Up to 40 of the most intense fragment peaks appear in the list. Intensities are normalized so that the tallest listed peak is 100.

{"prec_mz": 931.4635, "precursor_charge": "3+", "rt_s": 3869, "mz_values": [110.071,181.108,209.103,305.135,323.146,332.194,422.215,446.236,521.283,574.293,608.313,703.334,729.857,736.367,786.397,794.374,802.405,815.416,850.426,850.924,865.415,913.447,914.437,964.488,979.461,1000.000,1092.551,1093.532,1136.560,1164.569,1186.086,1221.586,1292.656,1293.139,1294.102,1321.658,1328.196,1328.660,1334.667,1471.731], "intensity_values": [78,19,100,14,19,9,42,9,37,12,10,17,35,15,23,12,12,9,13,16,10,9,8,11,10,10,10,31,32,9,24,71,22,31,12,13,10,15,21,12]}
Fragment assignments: b2+ = 209.103 | immonium H = 110.071 | y11+ = 1221.586 | b4+ = 422.215 | b5+ = 521.283 | b15++ = 729.857 | y22++ = 1136.560 | y9+ = 1093.532 | y23++ = 1186.086 | b16++ = 786.397 | y25++ = 1292.656 | y12+ = 1334.667 | b3+ = 323.146 | a2+ = 181.108 | y6+ = 703.334 | y15++ = 850.924 | y13++ = 736.367 | b3-H2O+ = 305.135 | b18++ = 850.426 | b14+ = 1321.658 | y7+ = 802.405 | y5+ = 574.293 | y13+ = 1471.731 | b8+ = 794.374 | y18++ = 964.488 | b11+ = 979.461 | y19++ = 1000.000 | b6+ = 608.313 | b12+ = 1092.551 | b9+ = 865.415 | y10+ = 1164.569 | y8-NH3+ = 913.447 | y4+ = 446.236 | y3+ = 332.194
ID: HANVVSGEAGGITQHIGAYQVEQNGQK (99%)
Modifications: none; Elemental formula: C118H186N38O41; Precursor mass error: +1.8 ppm; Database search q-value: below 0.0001; Observed mass: 2791.369 Da

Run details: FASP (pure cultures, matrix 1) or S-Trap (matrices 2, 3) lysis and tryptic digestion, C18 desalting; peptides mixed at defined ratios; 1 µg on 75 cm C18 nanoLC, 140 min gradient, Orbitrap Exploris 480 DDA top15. For digestion, trypsin was used. Instrument: Orbitrap Exploris 480, HCD.